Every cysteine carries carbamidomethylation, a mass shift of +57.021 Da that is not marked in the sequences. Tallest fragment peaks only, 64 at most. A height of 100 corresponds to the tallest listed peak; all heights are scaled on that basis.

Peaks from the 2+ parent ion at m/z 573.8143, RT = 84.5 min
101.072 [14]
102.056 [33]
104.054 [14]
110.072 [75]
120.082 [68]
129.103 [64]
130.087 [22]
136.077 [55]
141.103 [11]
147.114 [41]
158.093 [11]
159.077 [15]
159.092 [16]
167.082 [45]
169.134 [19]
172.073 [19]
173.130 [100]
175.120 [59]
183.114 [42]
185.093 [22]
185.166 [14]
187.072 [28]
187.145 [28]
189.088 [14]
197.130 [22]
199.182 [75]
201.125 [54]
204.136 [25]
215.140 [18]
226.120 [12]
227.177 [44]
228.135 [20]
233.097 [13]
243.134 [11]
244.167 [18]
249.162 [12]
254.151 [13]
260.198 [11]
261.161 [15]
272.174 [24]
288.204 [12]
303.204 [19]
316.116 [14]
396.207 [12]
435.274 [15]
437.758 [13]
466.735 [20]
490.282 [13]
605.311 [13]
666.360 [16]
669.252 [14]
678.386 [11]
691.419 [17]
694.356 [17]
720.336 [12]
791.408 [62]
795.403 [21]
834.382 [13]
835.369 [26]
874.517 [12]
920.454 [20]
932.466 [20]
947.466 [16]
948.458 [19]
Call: ILEPSGDFLR (prob. 0.99)
Explained intensity: 26%
Cleavages seen: 6 of 9
From protein: Ric1p (RIC1, A0A1D8PCB4)
Taxon: Candida albicans
Observed mass: 1145.614 Da
Stretches of unproven order: S5-D7
Explained peaks:
- a(2), 199.182
- imm F, 120.082
- y(7), 791.408
- y(1), 175.120
- b(2), 227.177
- imm E, 102.056
- y(8), 920.454
- y(6), 694.356
- y(3), 435.274
- y(7)++, 396.207
- y(2), 288.204
- y(1)-NH3, 158.093
Probable co-eluting peptide: SILNDDMLAR, charge 2, m/z 574.30; its peaks: b(2) 201.125, y(4) 490.282, y(5) 605.311, y(6) 720.336, y(7) 834.382, y(8) 947.466

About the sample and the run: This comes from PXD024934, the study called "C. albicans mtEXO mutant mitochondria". Taxon: Candida albicans. Conditions of this sample: material: isolated mitochondria; extract: FASP trypsin digest. Protease for the digest: trypsin. Fragment spectra were generated by HCD and measured on LTQ Orbitrap Elite.